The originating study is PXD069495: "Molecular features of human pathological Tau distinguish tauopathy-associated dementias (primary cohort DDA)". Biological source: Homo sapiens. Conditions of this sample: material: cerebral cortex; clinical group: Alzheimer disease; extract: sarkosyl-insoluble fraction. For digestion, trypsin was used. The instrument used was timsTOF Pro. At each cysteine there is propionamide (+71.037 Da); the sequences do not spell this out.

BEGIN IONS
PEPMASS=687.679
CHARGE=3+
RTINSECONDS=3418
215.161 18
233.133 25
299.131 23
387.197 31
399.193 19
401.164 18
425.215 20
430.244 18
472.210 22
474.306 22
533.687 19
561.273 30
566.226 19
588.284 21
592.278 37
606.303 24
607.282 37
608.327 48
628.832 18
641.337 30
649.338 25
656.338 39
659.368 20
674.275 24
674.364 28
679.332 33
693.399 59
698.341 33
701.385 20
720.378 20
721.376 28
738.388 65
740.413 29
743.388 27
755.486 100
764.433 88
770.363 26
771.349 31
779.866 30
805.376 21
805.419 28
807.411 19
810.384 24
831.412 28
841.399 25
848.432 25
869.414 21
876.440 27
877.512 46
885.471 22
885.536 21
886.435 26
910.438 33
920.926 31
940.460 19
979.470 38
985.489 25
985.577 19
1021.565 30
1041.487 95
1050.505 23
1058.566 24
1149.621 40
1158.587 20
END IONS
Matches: {"AAVPTVSDQAAAMQLSQCAK": "fairly confident"}
Elemental formula: C85H145N25O30S2 | Calculated mass: 2060.0031 Da | Explained intensity: 14% | Observed mass: 2060.015 Da
Identified fragments: 979.470 y(8); 607.282 y(5); 910.438 y(17) 2+; 561.273 y(10) 2+; 831.412 y(7)-NH3; 848.432 y(7); 1050.505 y(9); 588.284 y(11)-NH3 2+; 720.378 y(6); 940.460 b(10)